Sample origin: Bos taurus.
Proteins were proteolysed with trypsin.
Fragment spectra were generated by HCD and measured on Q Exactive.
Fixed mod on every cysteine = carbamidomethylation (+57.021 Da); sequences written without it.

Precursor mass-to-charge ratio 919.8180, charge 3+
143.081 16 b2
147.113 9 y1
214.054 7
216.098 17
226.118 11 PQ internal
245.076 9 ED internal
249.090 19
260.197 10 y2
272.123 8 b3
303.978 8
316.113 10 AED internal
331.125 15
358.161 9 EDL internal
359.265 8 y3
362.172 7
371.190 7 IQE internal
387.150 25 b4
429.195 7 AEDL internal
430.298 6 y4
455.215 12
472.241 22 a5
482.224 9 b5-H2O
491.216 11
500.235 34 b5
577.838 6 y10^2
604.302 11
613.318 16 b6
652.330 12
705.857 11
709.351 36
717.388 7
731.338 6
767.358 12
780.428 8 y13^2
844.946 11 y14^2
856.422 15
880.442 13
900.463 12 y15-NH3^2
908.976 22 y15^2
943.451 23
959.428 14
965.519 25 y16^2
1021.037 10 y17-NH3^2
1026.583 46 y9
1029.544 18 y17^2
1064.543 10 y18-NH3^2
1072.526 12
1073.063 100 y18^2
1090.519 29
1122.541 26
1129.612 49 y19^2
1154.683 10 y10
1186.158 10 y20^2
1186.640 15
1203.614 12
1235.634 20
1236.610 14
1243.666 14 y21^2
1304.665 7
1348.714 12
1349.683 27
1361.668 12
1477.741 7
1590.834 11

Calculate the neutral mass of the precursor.
Evaluating 3 × (m/z − 1.00728) gives 2756.432 Da.

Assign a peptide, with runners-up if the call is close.
1. AAEDLLSQIQENYQKPQEELAVLK: 0.99
Probably co-isolated: SQDFGTLFSFPSYSQK/2 at m/z 919.94, with b2 216.098, b3 331.125, y6 709.351, y7 856.422, y8 943.451, y9 1090.519, y12 1361.668